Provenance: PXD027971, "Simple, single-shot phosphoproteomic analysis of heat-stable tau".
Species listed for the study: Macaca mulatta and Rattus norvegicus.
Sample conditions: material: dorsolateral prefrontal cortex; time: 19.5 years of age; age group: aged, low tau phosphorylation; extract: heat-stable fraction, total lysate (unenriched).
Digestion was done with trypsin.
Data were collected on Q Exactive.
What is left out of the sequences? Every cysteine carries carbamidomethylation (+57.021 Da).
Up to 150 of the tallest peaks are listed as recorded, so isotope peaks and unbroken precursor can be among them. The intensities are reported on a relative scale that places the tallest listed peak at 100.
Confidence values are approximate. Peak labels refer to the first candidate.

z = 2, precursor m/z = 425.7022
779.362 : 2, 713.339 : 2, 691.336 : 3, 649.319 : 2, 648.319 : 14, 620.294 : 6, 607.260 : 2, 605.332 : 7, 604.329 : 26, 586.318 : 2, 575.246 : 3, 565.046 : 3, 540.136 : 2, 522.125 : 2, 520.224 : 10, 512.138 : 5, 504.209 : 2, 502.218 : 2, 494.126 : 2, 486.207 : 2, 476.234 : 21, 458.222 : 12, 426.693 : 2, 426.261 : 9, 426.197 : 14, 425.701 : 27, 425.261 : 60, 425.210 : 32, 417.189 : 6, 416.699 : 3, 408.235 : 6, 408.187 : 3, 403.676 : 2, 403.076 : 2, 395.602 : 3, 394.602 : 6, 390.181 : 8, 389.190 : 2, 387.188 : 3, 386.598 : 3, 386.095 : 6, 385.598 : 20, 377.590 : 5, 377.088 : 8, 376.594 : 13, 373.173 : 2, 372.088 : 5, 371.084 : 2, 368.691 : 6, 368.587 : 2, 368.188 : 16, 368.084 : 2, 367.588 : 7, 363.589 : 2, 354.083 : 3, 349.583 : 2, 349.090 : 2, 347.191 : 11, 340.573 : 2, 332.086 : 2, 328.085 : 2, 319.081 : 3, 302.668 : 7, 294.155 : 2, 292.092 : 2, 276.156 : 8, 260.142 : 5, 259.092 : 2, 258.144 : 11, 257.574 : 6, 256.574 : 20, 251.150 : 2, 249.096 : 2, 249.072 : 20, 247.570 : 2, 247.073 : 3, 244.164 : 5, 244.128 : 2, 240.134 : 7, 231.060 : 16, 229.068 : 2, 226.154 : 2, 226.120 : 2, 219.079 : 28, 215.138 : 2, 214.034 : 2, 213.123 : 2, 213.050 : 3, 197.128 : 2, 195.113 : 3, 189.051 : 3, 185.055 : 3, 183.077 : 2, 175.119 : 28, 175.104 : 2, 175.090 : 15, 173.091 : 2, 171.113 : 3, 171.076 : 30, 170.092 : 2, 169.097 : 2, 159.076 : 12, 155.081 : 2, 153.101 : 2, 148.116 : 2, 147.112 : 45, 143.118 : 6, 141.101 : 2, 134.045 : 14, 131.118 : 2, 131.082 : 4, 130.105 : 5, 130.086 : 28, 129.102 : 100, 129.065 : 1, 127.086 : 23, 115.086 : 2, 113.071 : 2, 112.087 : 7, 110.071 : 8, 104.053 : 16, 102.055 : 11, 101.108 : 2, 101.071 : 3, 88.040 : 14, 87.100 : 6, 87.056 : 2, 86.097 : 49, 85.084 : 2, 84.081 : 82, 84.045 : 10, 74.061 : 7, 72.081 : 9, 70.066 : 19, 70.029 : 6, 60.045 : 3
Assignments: 129.102 y1-18 | 84.081 imm. K-17 | 147.112 y1 | 130.086 y1-17 | 219.079 a2 | 425.701 precursor^2+ | 604.329 y5 | 476.234 y4 | 368.188 y6^2+ | 104.053 imm. M | 88.040 a1 | 458.222 y4-18 | 347.191 y3 | 258.144 y2-18 | 102.055 imm. E | 84.045 imm. E-18 | 276.156 y2 | 605.332 y5 M+1 | 302.668 y5^2+ | 368.691 y6^2+ M+1 | 417.189 precursor-17^2+ | 130.105 y1-18 M+1 | 575.246 b5 | 416.699 precursor-18^2+ | 247.073 b2 | 294.155 y5-17^2+ | 148.116 y1 M+1 | 101.108 imm. K | 586.318 y5-18 | 504.209 b4 | 85.084 imm. K-17 M+1
Best match: DMKEAEK
Match confidence: 99%
Not ruled out: nothing close
Mods: none
Monoisotopic mass: 849.3902 Da
Mass error: -0.4 ppm
Matched intensity: 43%
Backbone bonds with an ion: 6 of 6
Stretches of unproven order: none